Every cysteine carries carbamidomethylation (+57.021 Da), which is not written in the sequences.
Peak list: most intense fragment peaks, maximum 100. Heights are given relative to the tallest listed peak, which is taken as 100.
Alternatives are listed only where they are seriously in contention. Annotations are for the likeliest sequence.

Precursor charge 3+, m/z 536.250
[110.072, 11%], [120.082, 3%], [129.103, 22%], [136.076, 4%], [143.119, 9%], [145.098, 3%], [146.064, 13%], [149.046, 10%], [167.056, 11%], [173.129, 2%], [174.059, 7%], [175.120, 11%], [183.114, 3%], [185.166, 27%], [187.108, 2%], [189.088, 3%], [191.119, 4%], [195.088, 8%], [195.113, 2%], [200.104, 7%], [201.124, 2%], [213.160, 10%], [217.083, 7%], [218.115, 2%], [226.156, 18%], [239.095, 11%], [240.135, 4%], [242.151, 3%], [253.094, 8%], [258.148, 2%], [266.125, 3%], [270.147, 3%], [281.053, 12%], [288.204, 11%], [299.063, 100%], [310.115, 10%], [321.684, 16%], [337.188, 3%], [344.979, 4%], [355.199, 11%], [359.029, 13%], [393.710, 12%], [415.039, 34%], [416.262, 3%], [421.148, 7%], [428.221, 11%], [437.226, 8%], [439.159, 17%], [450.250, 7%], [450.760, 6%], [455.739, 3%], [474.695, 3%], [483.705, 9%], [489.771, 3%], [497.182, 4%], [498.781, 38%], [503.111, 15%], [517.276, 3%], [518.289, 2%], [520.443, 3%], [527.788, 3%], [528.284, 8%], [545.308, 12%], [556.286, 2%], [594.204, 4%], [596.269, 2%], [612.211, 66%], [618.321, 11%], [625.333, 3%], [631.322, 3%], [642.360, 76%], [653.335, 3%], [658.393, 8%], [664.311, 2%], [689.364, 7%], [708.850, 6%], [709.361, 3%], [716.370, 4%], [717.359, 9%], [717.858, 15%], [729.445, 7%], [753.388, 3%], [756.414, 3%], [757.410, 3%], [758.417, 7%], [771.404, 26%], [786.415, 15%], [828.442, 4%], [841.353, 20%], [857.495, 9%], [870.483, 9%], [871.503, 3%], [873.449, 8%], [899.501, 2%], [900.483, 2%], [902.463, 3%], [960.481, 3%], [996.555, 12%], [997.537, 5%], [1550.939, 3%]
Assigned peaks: 175.12 -> y1; 288.20 -> y2; 416.26 -> y3; 545.31 -> y4; 642.36 -> y5; 321.68 -> y5^2+; 771.40 -> y6; 899.50 -> y7; 450.25 -> y7^2+; 996.56 -> y8; 498.78 -> y8^2+; 653.34 -> y11^2+; 717.86 -> y12^2+; 528.28 -> y4-NH3; 625.33 -> y5-NH3; 753.39 -> y6-H2O; 489.77 -> y8-H2O^2+; 708.85 -> y12-H2O^2+; 474.70 -> b8-NH3^2+; 310.12 -> internal GHD; 337.19 -> internal PKE-H2O; 355.20 -> internal PKE; 439.16 -> internal EGHD; 110.07 -> immonium H
Putative peptide: [+43.0058]-EEGHDPKEPEQLR, probability 90%
Modifications: carbamylation on the N-terminus; Elemental formula: C66H103N21O26; Observed mass: 1605.728 Da; Order taken from the database: G3-D5

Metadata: Source organism: Homo sapiens. Fragmentation mode: HCD.